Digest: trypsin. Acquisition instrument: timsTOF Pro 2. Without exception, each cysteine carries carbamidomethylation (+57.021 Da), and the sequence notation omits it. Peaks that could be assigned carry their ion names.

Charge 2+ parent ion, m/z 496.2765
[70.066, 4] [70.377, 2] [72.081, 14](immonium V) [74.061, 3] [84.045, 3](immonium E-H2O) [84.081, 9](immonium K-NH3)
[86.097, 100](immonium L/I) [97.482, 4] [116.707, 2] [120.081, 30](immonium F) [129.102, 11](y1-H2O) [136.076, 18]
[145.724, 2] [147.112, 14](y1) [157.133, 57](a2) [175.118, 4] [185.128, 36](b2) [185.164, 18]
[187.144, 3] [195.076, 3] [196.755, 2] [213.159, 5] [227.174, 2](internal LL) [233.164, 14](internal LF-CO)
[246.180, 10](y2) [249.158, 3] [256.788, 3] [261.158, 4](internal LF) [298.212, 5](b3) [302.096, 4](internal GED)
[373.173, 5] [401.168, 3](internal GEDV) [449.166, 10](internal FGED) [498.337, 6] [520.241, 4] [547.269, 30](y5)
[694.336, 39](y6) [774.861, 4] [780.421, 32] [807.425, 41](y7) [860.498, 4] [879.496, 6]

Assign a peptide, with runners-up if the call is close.
ALLFGEDVK
Confidence: 0.99
Competing matches: none